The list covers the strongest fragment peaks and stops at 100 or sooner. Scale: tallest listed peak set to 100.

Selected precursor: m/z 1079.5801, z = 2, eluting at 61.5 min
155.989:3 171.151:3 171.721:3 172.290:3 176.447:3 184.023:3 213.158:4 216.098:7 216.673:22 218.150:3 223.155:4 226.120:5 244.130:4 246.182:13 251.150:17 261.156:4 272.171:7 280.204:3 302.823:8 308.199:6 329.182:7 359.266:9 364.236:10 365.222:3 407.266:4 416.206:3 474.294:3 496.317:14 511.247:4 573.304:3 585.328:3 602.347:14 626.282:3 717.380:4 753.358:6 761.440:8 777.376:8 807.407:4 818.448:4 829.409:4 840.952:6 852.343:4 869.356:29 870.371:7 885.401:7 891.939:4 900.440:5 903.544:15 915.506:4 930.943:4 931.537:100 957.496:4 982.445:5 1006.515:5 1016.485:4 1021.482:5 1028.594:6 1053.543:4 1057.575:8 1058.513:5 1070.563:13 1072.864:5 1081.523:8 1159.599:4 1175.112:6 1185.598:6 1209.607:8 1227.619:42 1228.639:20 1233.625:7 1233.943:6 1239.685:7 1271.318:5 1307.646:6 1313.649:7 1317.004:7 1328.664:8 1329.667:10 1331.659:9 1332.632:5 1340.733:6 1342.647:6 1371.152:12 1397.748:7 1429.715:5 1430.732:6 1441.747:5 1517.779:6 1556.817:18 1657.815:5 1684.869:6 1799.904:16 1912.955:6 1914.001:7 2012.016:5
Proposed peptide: TNLYIRGLPPNTTDQDLVK - very strong, 99%
Theoretical neutral mass: 2157.1430 Da
Mass error: +1.2 ppm
Explained intensity: 47%
Bond coverage: 14 of 18
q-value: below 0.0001
Protein: RNA-binding motif, single-stranded-interacting protein 1 (Rbms1, Q91W59)
Location: 62-80
Species: Mus musculus
Neutral mass: 2157.146 Da
Residues the ladder does not order: T1-N2, Y4-R6, P10-N11
Assigned peaks: 213.158 [int(LV)]; 216.098 [b2]; 246.182 [y2]; 308.199 [int(LPP)]; 329.182 [b3]; 359.266 [y3]; 365.222 [int(GLPP)]; 474.294 [y4]; 585.328 [y5-NH3]; 602.347 [y5]; 626.282 [int(PPNTTD)]; 717.380 [y6]; 761.440 [b6]; 818.448 [b7]; 891.939 [b16-NH3(2+)]; 900.440 [b16(2+)]; 903.544 [a8]; 915.506 [y16(2+)]; 931.537 [b8]; 1006.515 [b18(2+)]; 1016.485 [y9-NH3]; 1028.594 [b9]; 1070.563 [precursor-H2O(2+)]; 1209.607 [y11-H2O]; 1227.619 [y11]; 1239.685 [b11]; 1340.733 [b12]; 1397.748 [y13]; 1556.817 [b14]; 1684.869 [b15]; 1799.904 [b16]; 1912.955 [b17]; 2012.016 [b18]

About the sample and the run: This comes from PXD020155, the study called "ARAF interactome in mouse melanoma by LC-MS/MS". The biological material was derived from Mus musculus. Recorded for this sample: strain: NRAS-mutated mouse melanoma cells; material: cultured melanoma cells; medium: HAM F-12 with 10% fetal bovine serum; extract: anti-ARAF immunoprecipitation, on-bead tryptic digest. Enzyme: trypsin. Measured on Q Exactive HF-X (HCD).